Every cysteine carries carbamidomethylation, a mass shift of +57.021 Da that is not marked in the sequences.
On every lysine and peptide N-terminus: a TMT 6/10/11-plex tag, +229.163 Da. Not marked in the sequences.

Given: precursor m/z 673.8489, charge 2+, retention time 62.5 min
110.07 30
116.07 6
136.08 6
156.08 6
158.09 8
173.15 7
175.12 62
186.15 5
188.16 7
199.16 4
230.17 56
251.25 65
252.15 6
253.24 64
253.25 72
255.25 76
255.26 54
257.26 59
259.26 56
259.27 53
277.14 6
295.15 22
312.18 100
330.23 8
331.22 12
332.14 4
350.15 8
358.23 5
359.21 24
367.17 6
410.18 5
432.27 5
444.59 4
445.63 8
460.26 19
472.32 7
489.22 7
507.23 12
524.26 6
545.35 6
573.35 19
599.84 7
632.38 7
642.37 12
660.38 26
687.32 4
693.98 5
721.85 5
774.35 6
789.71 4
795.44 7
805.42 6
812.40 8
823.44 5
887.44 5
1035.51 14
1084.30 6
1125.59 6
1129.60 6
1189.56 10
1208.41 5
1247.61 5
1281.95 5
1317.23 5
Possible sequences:
- ETLSYPDHR [99%]
PTMs: only the fixed ones
Elemental formula: C56[13C]4H92N15[15N]O19
Calculated mass: 1345.6829 Da
Precursor error: +0.2 ppm
Matched intensity: 42%
Cleavages seen: 7 of 8
Measured neutral mass: 1345.683 Da
Stretches of unproven order: P6-D7
Peak assignments: y2 = 312.18, y1 = 175.12, tag ion = 230.17, immonium H = 110.07, b4 = 660.38, b1 = 359.21, y2-NH3 = 295.15, b2 = 460.26, b3 = 573.35, b7 = 1035.51, y4-NH3 = 507.23, b4-H2O = 642.37, a1 = 331.22, internal PDH = 350.15, y1-NH3 = 158.09, a4 = 632.38, b5-H2O = 805.42, a3 = 545.35, y6 = 774.35, y4 = 524.26, immonium Y = 136.08, a2 = 432.27, y3-NH3 = 410.18, b5 = 823.44, y7 = 887.44, y5 = 687.32

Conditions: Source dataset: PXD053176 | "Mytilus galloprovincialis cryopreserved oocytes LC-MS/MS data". The analysed material came from Mytilus galloprovincialis. Sample conditions: material: oocytes; multiplexed conditions: seawater control, DMSO 1.5 M, ethylene glycol 1.5 M, each cryoprotectant with flash freezing or monitored slow freezing; fraction: 4. Digest: trypsin. Source instrument: LTQ Orbitrap Elite.